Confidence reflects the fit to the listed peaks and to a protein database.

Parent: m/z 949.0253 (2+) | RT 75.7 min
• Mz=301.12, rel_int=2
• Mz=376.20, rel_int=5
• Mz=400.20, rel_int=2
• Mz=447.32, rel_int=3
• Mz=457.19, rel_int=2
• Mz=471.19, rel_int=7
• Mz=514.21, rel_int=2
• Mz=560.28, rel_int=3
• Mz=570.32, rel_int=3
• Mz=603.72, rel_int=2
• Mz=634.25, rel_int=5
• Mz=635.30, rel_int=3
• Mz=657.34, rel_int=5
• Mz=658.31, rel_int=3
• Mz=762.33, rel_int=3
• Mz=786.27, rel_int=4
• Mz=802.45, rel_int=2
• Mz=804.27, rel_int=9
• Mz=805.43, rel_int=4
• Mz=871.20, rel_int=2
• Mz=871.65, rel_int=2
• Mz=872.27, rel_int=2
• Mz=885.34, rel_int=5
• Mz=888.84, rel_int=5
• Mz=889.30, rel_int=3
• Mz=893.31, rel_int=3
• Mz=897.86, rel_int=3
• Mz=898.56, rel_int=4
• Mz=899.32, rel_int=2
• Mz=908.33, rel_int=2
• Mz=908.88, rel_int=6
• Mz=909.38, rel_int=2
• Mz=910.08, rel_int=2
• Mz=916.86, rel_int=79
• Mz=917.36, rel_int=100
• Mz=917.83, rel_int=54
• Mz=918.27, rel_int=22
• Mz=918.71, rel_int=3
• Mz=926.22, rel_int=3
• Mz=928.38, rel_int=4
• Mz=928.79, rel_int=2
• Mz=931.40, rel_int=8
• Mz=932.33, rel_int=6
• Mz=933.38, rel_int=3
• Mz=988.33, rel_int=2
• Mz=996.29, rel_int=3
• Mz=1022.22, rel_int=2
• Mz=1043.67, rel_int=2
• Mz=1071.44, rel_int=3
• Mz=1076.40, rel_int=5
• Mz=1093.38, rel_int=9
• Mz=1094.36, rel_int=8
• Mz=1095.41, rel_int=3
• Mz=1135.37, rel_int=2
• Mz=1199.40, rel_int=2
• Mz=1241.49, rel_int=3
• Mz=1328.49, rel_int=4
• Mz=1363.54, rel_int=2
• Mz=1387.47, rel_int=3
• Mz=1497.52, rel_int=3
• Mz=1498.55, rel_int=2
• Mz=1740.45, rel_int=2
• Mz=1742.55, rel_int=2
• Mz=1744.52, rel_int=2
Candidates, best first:
#1 [TMT6plex]-AVAYQM[Oxidation]WQNLAK[TMT6plex], 90%
PTMs: a TMT 6/10/11-plex tag on the N-terminus, oxidation on M6 and a TMT 6/10/11-plex tag on K12
Precursor error: +1.4 ppm
Intensity explained: 9%
Source protein: Marginal zone B- and B1-cell-specific protein (MZB1, Q8WU39)
Observed mass: 1896.036 Da
Ion assignments: y1 = 376.20, y2 = 447.32, y3 = 560.28, y5 = 802.45, b1 = 301.12, b2 = 400.20, b3 = 471.19, b4 = 634.25, b5 = 762.33, b6 = 909.38, y4-NH3 = 657.34, y4-NH3 isotope = 658.31

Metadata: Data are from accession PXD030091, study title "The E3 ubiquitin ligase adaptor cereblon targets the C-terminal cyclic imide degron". The study covers Homo sapiens and Bos taurus. Sample details: strain: MM.1S; material: cells. The proteins underwent trypsin digestion. The fragmentation method was CID, and the measurements were made on Orbitrap Fusion Lumos. Low-resolution MS/MS; allow 0.5 m/z on fragment masses.